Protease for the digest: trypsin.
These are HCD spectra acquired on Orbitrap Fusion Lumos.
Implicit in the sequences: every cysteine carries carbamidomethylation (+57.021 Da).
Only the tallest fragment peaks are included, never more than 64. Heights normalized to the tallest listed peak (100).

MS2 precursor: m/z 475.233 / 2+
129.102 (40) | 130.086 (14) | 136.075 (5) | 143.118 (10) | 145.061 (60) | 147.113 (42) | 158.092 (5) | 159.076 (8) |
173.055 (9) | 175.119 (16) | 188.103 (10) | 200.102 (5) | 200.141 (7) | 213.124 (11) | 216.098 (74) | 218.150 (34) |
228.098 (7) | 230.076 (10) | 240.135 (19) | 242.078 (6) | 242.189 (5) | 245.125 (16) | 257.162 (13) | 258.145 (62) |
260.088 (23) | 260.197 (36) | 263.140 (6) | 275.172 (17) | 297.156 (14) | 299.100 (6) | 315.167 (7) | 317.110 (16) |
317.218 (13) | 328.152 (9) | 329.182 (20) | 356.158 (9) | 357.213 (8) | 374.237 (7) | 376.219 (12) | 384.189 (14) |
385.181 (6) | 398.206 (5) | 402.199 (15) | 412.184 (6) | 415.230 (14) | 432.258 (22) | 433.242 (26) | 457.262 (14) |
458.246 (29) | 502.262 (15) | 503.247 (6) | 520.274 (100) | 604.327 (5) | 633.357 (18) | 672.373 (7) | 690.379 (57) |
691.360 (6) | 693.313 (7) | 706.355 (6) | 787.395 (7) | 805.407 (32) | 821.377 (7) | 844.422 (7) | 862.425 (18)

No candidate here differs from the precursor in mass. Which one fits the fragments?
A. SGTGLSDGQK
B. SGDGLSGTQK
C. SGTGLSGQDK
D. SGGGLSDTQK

It's B: SGDGLSGTQK.

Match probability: 99%
Identified fragments:
520.274 → y5
258.145 → y2-NH3
145.061 → b2
690.379 → y7
147.113 → y1
129.102 → y1-H2O
805.407 → y8
433.242 → y4
260.088 → b3
633.357 → y6
862.425 → y9
275.172 → y2
317.110 → b4
502.262 → y5-H2O
130.086 → y1-NH3
415.230 → y4-H2O
257.162 → y2-H2O
376.219 → y3
230.076 → int GDG
173.055 → int GD
159.076 → int GT
315.167 → int GLSG
672.373 → y7-H2O
787.395 → y8-H2O
844.422 → y9-H2O
242.078 → b3-H2O
299.100 → b4-H2O
503.247 → y5-NH3
412.184 → b5-H2O